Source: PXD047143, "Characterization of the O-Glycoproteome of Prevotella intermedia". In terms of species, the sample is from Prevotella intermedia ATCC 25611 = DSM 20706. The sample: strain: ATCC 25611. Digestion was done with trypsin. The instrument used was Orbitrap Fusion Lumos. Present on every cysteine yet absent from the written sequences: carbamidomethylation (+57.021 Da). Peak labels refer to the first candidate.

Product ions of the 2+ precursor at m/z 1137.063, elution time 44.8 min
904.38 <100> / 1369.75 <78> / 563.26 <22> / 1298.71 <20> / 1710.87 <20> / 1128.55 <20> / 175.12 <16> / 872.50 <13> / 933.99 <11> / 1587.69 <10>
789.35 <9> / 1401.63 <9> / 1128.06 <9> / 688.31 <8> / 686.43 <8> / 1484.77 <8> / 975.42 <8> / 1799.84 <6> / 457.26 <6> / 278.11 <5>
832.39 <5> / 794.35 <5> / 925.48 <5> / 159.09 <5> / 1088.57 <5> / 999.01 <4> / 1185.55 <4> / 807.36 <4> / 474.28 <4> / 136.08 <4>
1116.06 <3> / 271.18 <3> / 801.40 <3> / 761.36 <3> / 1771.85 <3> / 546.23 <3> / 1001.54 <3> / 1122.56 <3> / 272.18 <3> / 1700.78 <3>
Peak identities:
175.12	y1
474.28	y3
686.43	y5
872.50	y7
1001.54	y8
1088.57	y9
1298.71	y11
1369.75	y12
1484.77	y13
1710.87	y15
933.99	y16++
278.11	b2
563.26	b4
789.35	b6
904.38	b7
975.42	b8
1185.55	b10
1401.63	b12
1587.69	b14
794.35	b14++
1700.78	b15
1799.84	b16
271.18	y2-NH3
457.26	y3-NH3
925.48	y16-NH3++
546.23	b4-NH3
761.36	a6
1771.85	a16
1128.06	parent-H2O++
1128.55	parent-NH3++
136.08	imm(Y)
159.09	imm(W)
Suggested sequence: YNERPEDAPLSEGEIVWLR, probability 0.99
Mods: none
Formula: C101H153N27O33
Theoretical neutral mass: 2272.1124 Da
Intensity explained: 93%
Precursor neutral mass: 2272.111 Da